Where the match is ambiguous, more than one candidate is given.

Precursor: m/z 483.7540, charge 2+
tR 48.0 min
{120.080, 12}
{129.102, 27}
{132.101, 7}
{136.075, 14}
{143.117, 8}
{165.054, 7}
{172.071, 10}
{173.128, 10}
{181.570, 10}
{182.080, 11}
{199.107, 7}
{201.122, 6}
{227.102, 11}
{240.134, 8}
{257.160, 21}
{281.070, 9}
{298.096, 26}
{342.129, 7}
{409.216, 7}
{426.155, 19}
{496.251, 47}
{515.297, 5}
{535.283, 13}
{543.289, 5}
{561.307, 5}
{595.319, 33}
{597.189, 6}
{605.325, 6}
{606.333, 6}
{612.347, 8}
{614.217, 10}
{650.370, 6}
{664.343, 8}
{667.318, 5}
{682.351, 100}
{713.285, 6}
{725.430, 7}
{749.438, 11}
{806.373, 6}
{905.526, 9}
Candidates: {"GGGLSVSSRF": "secure, 99%"}
Modifications: none | Formula: C41H67N13O14 | Theoretical neutral mass: 965.4930 Da | Bonds covered: 5 of 9 | From protein: Keratin, type I cytoskeletal 16 (KRT16, P08779) | Observed mass: 965.493 Da
Peak assignments: 120.080 (imm. F) | 172.071 (b3) | 173.128 (internal-LS-CO) | 201.122 (internal-LS) | 409.216 (y3) | 496.251 (y4) | 595.319 (y5) | 664.343 (y6-H2O) | 682.351 (y6)

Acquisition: The sample under study is from Homo sapiens. The protein sample was treated with chymotrypsin for digestion. Acquired on Orbitrap Eclipse with HCD.